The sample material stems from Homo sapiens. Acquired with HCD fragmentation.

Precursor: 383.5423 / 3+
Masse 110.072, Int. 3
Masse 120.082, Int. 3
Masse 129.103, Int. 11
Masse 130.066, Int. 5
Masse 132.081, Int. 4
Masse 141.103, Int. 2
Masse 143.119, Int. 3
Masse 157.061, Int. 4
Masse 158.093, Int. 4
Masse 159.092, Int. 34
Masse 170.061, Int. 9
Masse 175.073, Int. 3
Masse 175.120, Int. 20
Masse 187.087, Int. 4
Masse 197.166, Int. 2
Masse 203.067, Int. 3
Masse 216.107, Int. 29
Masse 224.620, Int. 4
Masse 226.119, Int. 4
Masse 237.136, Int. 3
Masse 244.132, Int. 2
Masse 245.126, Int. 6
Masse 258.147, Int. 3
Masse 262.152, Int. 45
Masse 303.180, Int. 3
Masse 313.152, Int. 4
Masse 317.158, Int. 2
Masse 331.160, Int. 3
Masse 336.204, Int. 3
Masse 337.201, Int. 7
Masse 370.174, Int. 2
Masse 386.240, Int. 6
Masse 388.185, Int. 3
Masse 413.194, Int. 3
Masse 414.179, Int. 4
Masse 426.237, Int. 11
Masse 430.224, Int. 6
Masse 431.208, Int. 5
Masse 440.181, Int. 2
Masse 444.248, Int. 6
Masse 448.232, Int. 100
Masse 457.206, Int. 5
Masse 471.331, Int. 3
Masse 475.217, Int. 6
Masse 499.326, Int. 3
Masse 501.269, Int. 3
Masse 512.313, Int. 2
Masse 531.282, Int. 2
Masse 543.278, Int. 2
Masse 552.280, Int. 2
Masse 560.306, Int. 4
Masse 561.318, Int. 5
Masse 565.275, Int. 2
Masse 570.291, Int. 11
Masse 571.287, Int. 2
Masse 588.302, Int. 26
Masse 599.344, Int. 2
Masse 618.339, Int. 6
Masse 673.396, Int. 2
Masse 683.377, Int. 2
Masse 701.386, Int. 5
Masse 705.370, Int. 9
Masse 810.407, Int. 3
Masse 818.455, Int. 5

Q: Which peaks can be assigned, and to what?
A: y1 +R (175.12); y2 +S (262.15); y3 +W (448.23); y3++ (224.62); y4 +L (561.32); y5 +G (618.34); y6 +S (705.37); y7 +L (818.46); b2 +SD (203.07); b3 +K (331.16); b4 +L (444.25); b5 +S (531.28); b6 +G (588.30); b7 +L (701.39); y1-NH3 (158.09); y2-NH3 (245.13); y3-H2O (430.22); y3-NH3 (431.21); y3-NH3++ (216.11); b3-H2O (313.15); b4-H2O (426.24); b6-H2O (570.29); b7-H2O (683.38); a2 (175.07); a6 (560.31); a7 (673.40); internal DK (244.13); internal LSG (258.15); internal KLSG (386.24); immonium W (159.09)

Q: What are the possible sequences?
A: SDKLSGLWSR
How sure: 99%

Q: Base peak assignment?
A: The peak at m/z 448.232 belongs to y3, i.e. the last 3 residues (WSR), charge 1+.

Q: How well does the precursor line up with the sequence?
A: Calculation gives m/z 383.5401, hence an error of +5.6 ppm.